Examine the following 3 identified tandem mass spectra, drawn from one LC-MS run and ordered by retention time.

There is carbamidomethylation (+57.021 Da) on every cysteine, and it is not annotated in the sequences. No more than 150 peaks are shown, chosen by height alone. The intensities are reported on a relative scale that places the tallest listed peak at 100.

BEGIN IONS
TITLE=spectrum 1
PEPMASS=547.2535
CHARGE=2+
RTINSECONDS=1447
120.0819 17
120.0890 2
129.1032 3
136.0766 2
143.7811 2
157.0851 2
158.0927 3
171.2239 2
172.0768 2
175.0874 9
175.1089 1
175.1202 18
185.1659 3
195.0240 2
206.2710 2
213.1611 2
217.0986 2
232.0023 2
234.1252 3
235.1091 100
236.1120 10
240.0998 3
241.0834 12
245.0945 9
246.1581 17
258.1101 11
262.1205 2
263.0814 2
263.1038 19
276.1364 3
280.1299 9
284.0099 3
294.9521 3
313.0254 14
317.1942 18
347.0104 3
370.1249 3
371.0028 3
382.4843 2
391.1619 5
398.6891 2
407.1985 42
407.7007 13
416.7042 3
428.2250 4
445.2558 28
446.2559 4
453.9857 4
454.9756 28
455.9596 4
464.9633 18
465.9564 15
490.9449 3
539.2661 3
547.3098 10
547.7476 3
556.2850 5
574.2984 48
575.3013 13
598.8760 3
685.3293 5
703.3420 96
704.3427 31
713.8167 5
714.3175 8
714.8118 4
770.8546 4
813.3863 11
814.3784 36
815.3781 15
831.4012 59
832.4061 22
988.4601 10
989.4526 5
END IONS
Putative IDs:
- N[Deamidated]FQEEQAAR: 99%
Assignments: 120.0819 is Imm-F | 158.0927 is y1-NH3 | 175.1202 is y1 | 235.1091 is a2 | 236.1120 is a2 iso1 | 240.0998 is internal QE-H2O | 245.0945 is b2-H2O | 246.1581 is y2 | 258.1101 is internal QE | 263.1038 is b2 | 276.1364 is internal FQ | 317.1942 is y3 | 391.1619 is b3 | 407.1985 is y7-H2O++ | 407.7007 is y7-H2O++ iso1 | 428.2250 is y4-NH3 | 445.2558 is y4 | 446.2559 is y4 iso1 | 556.2850 is y5-H2O | 574.2984 is y5 | 575.3013 is y5 iso1 | 685.3293 is y6-H2O | 703.3420 is y6 | 704.3427 is y6 iso1 | 813.3863 is y7-H2O | 814.3784 is y7-NH3 | 815.3781 is y7-NH3 iso1 | 831.4012 is y7 | 832.4061 is y7 iso1

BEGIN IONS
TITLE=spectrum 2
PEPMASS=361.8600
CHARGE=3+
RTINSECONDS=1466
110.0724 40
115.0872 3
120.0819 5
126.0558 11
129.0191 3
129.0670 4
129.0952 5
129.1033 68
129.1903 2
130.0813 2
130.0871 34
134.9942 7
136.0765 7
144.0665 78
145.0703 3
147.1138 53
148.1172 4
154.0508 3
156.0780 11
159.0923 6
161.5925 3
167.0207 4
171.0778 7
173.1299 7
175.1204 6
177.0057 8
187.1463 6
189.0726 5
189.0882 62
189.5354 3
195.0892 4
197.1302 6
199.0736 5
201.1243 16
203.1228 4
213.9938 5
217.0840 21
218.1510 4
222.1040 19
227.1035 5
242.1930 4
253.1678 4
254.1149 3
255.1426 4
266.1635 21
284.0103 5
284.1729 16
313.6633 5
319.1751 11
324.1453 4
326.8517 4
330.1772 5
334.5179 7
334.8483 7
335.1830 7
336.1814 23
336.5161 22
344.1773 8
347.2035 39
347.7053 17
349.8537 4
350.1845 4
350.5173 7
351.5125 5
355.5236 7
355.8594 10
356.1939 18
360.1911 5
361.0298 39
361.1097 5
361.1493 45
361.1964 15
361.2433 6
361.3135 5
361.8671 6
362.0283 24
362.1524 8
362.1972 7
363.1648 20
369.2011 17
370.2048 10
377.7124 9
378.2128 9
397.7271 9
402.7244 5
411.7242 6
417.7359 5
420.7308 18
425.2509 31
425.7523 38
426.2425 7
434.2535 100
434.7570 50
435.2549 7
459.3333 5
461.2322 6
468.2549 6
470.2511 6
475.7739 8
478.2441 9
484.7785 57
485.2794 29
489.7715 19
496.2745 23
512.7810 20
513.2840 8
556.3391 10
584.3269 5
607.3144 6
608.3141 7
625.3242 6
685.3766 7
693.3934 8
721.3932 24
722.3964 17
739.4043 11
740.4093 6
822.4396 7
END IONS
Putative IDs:
- DTLRQWHK: 90%
Assignments: 110.0724 is Imm-H | 129.1033 is y1-H2O | 130.0871 is y1-NH3 | 147.1138 is y1 | 148.1172 is y1 iso1 | 159.0923 is Imm-W | 189.0882 is a2 | 199.0736 is b2-H2O | 217.0840 is b2 | 266.1635 is y2-H2O | 284.1729 is y2 | 355.8594 is precursor-H2O+++ | 356.1939 is precursor-NH3+++ | 369.2011 is y5-NH3++ | 377.7124 is y5++ | 378.2128 is y5++ iso1 | 434.2535 is y6++ | 434.7570 is y6++ iso1 | 435.2549 is y6++ iso2 | 468.2549 is b4-H2O | 470.2511 is y3 | 475.7739 is y7-H2O++ | 484.7785 is y7++ | 485.2794 is y7++ iso1

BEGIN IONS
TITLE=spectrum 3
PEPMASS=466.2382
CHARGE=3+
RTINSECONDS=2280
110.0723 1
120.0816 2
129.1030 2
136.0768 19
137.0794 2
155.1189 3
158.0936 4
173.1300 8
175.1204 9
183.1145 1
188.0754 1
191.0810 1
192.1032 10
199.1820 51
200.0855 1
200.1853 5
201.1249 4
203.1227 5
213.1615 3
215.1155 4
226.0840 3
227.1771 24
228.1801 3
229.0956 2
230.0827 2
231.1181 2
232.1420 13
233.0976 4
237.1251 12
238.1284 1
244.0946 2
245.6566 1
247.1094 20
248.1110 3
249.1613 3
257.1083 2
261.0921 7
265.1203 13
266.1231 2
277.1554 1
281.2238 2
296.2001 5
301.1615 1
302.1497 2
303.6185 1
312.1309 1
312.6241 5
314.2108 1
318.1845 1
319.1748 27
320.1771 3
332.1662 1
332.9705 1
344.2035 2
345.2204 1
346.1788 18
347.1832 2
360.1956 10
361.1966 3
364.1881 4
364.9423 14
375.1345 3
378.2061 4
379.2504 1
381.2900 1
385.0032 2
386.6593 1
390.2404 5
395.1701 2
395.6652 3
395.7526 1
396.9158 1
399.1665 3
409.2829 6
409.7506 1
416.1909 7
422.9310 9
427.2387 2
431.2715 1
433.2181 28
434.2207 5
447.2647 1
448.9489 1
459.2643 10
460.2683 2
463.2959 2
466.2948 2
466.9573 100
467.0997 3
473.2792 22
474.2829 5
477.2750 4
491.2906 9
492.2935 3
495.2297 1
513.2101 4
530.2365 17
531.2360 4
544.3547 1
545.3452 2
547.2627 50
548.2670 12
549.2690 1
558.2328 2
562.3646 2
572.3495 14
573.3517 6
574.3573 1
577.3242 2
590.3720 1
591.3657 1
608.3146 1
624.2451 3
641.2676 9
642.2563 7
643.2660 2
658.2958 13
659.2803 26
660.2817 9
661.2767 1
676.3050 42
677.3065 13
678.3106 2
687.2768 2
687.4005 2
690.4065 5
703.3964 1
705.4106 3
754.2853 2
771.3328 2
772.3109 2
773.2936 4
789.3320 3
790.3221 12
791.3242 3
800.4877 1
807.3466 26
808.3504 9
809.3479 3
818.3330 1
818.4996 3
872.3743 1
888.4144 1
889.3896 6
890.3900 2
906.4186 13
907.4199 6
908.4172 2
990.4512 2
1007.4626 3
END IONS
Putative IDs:
- LIYTVMENNSGR: 99%
Assignments: 136.0768 is Imm-Y | 137.0794 is Imm-Y iso1 | 158.0936 is y1-NH3 | 173.1300 is internal TV-CO | 175.1204 is y1 | 183.1145 is internal TV-H2O | 199.1820 is a2 | 200.1853 is a2 iso1 | 201.1249 is internal TV | 203.1227 is internal VM-CO | 215.1155 is y2-NH3 | 226.0840 is internal EN-H2O | 227.1771 is b2 | 228.1801 is b2 iso1 | 229.0956 is internal NN | 231.1181 is internal VM | 232.1420 is y2 | 233.0976 is internal ME-CO | 237.1251 is internal YT-CO | 238.1284 is internal YT-CO iso1 | 244.0946 is internal EN | 247.1094 is internal YT-H2O | 248.1110 is internal YT-H2O iso1 | 249.1613 is internal IY-CO | 261.0921 is internal ME | 265.1203 is internal YT | 266.1231 is internal YT iso1 | 277.1554 is internal IY | 301.1615 is y3-H2O | 302.1497 is y3-NH3 | 319.1748 is y3 | 320.1771 is y3 iso1 | 332.1662 is internal TVM | 346.1788 is internal YTV-H2O | 347.1832 is internal YTV-H2O iso1 | 360.1956 is internal IYT-H2O | 361.1966 is internal IYT-H2O iso1 | 364.1881 is internal YTV | 375.1345 is internal MEN | 378.2061 is internal IYT | 390.2404 is b3 | 395.1701 is y7-H2O++ | 395.6652 is y7-NH3++ | 416.1909 is y4-NH3 | 433.2181 is y4 | 434.2207 is y4 iso1 | 463.2959 is a4 | 473.2792 is b4-H2O | 474.2829 is b4-H2O iso1 | 477.2750 is internal IYTV | 491.2906 is b4 | 492.2935 is b4 iso1 | 495.2297 is y9-H2O++ | 530.2365 is y5-NH3 | 531.2360 is y5-NH3 iso1 | 547.2627 is y5 | 548.2670 is y5 iso1 | 549.2690 is y5 iso2 | 572.3495 is b5-H2O | 573.3517 is b5-H2O iso1 | 574.3573 is b5-H2O iso2 | 658.2958 is y6-H2O | 659.2803 is y6-NH3 | 660.2817 is y6-NH3 iso1 | 676.3050 is y6 | 677.3065 is y6 iso1 | 678.3106 is y6 iso2 | 703.3964 is b6-H2O | 789.3320 is y7-H2O | 790.3221 is y7-NH3 | 791.3242 is y7-NH3 iso1 | 807.3466 is y7 | 808.3504 is y7 iso1 | 809.3479 is y7 iso2 | 889.3896 is y8-NH3 | 890.3900 is y8-NH3 iso1 | 906.4186 is y8 | 907.4199 is y8 iso1 | 908.4172 is y8 iso2 | 1007.4626 is y9

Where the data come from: Sampled organism(s): Homo sapiens. Digest: trypsin. Fragmentation: HCD.